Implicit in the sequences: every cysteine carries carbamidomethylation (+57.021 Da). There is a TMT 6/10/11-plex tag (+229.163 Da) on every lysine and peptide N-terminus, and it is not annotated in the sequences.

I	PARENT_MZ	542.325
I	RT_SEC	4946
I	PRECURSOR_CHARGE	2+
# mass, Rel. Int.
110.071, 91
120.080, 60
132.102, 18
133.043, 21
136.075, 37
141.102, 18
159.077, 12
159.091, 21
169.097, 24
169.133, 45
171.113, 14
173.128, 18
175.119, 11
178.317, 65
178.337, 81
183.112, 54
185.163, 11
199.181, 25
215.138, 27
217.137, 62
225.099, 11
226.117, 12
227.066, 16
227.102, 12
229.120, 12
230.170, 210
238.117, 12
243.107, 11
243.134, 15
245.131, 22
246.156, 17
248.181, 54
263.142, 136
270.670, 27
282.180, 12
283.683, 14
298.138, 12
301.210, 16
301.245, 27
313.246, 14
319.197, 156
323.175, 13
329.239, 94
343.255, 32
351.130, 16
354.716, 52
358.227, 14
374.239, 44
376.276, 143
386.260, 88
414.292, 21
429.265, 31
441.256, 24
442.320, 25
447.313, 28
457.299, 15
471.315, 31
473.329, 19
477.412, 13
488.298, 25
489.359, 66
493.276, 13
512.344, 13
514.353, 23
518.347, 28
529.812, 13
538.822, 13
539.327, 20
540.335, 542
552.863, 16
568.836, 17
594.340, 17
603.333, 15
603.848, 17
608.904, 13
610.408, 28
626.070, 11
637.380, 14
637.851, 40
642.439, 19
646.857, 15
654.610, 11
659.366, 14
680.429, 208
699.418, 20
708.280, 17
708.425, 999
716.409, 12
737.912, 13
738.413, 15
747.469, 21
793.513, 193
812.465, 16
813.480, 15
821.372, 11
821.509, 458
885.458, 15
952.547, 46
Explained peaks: y1 +L at 132.102, y2 +M at 263.142, b1 +V at 329.239, b2 +G at 386.260, b4 +PG at 540.335, b6 +PA at 708.425, b7 +L at 821.509, b8 +M at 952.547, y2-H2O at 245.131, a1 at 301.245, a6 at 680.429, a7 at 793.513, internal PA-CO at 141.102, internal PA at 169.097, internal GPA at 226.117, internal PAL at 282.180, whole tag at 230.170
Top candidate: VGPGPALML
ID confidence: near certain
Mods: only the fixed ones
Formula: C47[13C]4H87N10[15N]O12S
Monoisotopic mass: 1082.6361 Da
Protein: Phosphoribosylformylglycinamidine synthase (PFAS, O15067)
Protein's organism: Homo sapiens
Peptide ends: one end was not made by the enzyme
Order not shown by the fragments: P3-G4, P5-A6

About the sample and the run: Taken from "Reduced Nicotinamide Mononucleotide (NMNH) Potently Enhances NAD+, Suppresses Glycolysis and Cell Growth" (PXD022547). Taxon: Homo sapiens. Sample conditions: material: cultured cells. Proteolysis was carried out with trypsin. Fragment spectra were generated by HCD and measured on Orbitrap Fusion Lumos.